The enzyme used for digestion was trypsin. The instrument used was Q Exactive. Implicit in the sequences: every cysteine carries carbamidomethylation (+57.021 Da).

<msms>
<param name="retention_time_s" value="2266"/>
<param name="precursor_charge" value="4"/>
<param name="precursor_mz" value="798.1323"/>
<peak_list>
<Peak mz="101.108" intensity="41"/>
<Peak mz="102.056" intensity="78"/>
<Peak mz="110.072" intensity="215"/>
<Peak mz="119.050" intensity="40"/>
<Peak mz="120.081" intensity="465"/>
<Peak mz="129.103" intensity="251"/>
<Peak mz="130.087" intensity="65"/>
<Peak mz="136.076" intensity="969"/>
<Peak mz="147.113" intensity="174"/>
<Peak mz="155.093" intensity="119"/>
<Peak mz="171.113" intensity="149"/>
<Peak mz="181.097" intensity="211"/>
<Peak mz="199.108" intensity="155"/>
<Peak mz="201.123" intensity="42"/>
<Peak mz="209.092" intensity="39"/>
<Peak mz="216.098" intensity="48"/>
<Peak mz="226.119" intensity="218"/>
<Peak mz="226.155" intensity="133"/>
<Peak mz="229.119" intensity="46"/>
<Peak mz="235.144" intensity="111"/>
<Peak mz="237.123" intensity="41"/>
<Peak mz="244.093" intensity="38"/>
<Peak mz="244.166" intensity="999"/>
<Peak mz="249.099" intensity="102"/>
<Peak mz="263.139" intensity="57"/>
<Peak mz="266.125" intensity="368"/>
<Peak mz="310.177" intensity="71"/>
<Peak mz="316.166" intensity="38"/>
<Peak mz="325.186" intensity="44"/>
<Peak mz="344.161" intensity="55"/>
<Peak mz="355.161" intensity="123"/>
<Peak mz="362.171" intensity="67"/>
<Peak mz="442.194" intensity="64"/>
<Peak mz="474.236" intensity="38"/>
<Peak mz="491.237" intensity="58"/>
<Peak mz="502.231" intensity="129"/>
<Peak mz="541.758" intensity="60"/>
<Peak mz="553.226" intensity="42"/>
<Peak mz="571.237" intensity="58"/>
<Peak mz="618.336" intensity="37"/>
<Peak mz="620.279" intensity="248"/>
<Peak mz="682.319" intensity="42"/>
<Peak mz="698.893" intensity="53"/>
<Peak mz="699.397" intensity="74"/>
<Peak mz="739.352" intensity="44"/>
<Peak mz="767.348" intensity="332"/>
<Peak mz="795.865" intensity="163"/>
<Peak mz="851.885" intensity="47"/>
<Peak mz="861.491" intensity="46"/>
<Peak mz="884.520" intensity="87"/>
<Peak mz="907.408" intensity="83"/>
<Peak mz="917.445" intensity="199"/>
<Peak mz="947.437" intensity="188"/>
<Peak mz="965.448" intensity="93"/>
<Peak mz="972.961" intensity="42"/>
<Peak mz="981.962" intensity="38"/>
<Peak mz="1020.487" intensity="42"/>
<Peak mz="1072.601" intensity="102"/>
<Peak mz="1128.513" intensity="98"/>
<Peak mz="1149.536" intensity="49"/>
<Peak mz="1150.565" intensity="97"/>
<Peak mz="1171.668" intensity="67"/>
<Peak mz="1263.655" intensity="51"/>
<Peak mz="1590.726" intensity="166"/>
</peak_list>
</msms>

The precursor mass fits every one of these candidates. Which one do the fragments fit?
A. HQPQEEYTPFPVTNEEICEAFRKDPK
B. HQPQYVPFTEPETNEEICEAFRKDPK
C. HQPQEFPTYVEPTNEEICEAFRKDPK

C. Count the b and y ions that match: 9 for A, 9 for B and 13 for C.

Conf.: high
Fragment assignments:
| m/z | ion |
|---|---|
| 101.108 | imm. K |
| 102.056 | imm. E |
| 110.072 | imm. H |
| 120.081 | imm. F |
| 129.103 | y1-H2O |
| 130.087 | y1-NH3 |
| 136.076 | imm. Y |
| 147.113 | y1 |
| 171.113 | internal PT-CO |
| 181.097 | internal PT-H2O |
| 199.108 | internal PT |
| 201.123 | internal VE-CO |
| 216.098 | internal TN |
| 226.119 | internal QP |
| 226.155 | y2-H2O |
| 229.119 | internal VE |
| 235.144 | y4-H2O++ |
| 244.093 | internal NE |
| 244.166 | y2 |
| 249.099 | b2-NH3 |
| 263.139 | internal YV |
| 266.125 | b2 |
| 344.161 | internal PTY-H2O |
| 355.161 | internal PQE |
| 362.171 | internal PTY |
| 442.194 | internal EPTN |
| 491.237 | b4 |
| 502.231 | internal PQEF |
| 571.237 | internal PTNEE |
| 620.279 | b5 |
| 739.352 | a6 |
| 767.348 | b6 |
| 861.491 | y7 |
| 917.445 | y15++ |
| 947.437 | b8-H2O |
| 965.448 | b8 |
| 972.961 | y16-H2O++ |
| 981.962 | y16++ |
| 1128.513 | b9 |
| 1150.565 | y9 |
| 1263.655 | y10 |